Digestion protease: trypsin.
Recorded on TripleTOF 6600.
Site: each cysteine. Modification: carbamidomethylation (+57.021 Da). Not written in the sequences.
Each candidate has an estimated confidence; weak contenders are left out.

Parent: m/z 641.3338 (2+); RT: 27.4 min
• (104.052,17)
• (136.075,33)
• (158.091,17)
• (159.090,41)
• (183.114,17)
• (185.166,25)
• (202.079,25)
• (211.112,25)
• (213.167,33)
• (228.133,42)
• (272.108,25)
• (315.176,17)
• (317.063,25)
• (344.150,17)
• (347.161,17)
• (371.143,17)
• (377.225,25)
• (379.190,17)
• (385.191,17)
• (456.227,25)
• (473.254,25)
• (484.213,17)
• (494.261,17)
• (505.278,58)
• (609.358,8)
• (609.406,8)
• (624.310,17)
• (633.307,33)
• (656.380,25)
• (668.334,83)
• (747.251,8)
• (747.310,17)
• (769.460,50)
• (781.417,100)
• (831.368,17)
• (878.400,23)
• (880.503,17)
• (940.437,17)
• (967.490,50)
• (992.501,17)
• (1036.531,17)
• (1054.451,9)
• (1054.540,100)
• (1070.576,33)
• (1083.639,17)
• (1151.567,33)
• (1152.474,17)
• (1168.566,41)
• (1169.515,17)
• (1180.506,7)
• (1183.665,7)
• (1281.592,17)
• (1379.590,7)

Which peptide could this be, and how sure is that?
INSWIYQTTR - firm

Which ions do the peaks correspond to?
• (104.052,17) ?
• (136.075,33) Imm-Y
• (158.091,17) y1-NH3
• (159.090,41) Imm-W
• (183.114,17) ?
• (185.166,25) ?
• (202.079,25) internal NS
• (211.112,25) ?
• (213.167,33) ?
• (228.133,42) b2
• (272.108,25) ?
• (315.176,17) ?
• (317.063,25) ?
• (344.150,17) ?
• (347.161,17) ?
• (371.143,17) ?
• (377.225,25) ?
• (379.190,17) ?
• (385.191,17) ?
• (456.227,25) ?
• (473.254,25) ?
• (484.213,17) b4-NH3
• (494.261,17) ?
• (505.278,58) y4
• (609.358,8) ?
• (609.406,8) ?
• (624.310,17) ?
• (633.307,33) ?
• (656.380,25) ?
• (668.334,83) y5
• (747.251,8) ?
• (747.310,17) ?
• (769.460,50) ?
• (781.417,100) y6
• (831.368,17) ?
• (878.400,23) ?
• (880.503,17) ?
• (940.437,17) ?
• (967.490,50) y7
• (992.501,17) ?
• (1036.531,17) y8-H2O
• (1054.451,9) ?
• (1054.540,100) y8
• (1070.576,33) ?
• (1083.639,17) ?
• (1151.567,33) ?
• (1152.474,17) ?
• (1168.566,41) y9
• (1169.515,17) ?
• (1180.506,7) ?
• (1183.665,7) ?
• (1281.592,17) ?
• (1379.590,7) ?

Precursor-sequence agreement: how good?
Referenced to the computed m/z of 641.3329, the error is +1.3 ppm.